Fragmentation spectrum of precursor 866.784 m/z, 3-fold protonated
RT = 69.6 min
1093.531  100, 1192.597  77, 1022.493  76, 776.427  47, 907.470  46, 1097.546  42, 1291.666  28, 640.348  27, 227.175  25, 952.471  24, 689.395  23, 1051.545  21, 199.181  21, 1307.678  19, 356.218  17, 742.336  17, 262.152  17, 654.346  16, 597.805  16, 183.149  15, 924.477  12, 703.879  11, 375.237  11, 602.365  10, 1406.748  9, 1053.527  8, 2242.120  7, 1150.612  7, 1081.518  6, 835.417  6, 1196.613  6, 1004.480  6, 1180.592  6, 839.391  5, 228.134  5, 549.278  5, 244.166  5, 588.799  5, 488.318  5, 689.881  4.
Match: ILEPKEDGTGGPIVVADMSSNILSR 99%
Formula: C111H188N30O39S; Matched intensity: 78%; Backbone bonds with an ion: 15 of 24; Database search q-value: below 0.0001; Protein: phosphoserine transaminase (SMACR_04494, A0A8S9A163); Residues: 209-233; Taxon: Sordaria macrospora; Residues the ladder does not order: P4-G11, S24-R25
Interpreted peaks: {"1093.531": "y10", "1192.597": "y11", "1022.493": "y9", "776.427": "y7", "907.470": "y8", "1097.546": "b11", "1291.666": "y12", "227.175": "b2", "689.395": "y6", "199.181": "a2", "1307.678": "b13", "356.218": "b3", "262.152": "y2", "654.346": "b13^2+", "597.805": "b12^2+", "703.879": "b14^2+", "375.237": "y3", "602.365": "y5", "1406.748": "b14", "1004.480": "y9-H2O", "228.134": "internal NI", "549.278": "b11^2+", "588.799": "b12-H2O^2+", "488.318": "y4"}

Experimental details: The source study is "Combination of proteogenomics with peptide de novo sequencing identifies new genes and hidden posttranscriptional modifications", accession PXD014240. Species of origin: Sordaria macrospora. Experimental condition: strain: R19027 (wild type); genotype: wild type; genome: PRJNA391581; material: mycelium; time: 7 days; medium: BMM liquid medium; method: trypsin digestion, pH 8. Protease used: trypsin.